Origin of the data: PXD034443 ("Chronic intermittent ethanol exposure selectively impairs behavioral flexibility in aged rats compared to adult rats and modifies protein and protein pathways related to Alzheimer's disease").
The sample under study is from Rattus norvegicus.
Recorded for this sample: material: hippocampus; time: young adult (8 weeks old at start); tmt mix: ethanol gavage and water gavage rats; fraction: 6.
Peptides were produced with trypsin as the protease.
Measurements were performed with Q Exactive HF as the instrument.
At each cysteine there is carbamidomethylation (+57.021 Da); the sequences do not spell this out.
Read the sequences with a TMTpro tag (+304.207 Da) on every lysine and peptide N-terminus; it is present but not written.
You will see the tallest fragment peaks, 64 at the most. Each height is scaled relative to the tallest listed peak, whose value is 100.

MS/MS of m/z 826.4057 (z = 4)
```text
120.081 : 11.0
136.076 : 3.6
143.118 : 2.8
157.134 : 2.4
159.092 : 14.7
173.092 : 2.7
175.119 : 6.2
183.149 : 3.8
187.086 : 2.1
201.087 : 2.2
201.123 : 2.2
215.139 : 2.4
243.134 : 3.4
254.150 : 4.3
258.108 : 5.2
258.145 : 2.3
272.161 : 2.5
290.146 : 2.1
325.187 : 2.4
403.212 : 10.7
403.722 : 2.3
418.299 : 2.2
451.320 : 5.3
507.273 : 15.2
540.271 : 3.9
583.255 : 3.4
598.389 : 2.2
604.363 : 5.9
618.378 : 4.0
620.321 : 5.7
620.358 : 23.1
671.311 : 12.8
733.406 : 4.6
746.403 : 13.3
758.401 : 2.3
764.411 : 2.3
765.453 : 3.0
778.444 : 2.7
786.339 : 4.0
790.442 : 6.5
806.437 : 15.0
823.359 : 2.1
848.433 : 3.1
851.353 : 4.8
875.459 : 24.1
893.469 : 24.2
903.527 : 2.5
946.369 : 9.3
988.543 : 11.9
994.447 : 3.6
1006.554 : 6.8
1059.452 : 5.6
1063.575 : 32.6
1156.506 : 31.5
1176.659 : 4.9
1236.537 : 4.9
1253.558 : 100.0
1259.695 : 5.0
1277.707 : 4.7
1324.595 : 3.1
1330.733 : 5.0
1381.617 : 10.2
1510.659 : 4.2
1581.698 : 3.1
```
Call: SDIWSLGITAIEMAEGAPPLCDMHPMR
Probability correct: 0.50
Other contenders: SDLWSLGITAIEMAEGAPPLCDMHPMR - 0.50
Mass alone cannot separate the I and L versions.
Fragment annotation under the best match: W immonium 159.092 | int TA 173.092 | y1 175.119 | int AE 201.087 | int SL 201.123 | int IT 215.139 | int IE 243.134 | int GIT-H2O 254.150 | int AEG 258.108 | int SLG 258.145 | int GIT 272.161 | y3 403.212 | b2 507.273 | y4 540.271 | int PPLCD 583.255 | b3 620.358 | y5 671.311 | a4 778.444 | y6 786.339 | b4 806.437 | b5-H2O 875.459 | b5 893.469 | y7 946.369 | b6-H2O 988.543 | b6 1006.554 | y8 1059.452 | b7 1063.575 | y9 1156.506 | b8 1176.659 | y10-NH3 1236.537 | y10 1253.558 | b9-H2O 1259.695 | b9 1277.707 | y11 1324.595 | b10-H2O 1330.733 | y12 1381.617 | y13 1510.659 | y14 1581.698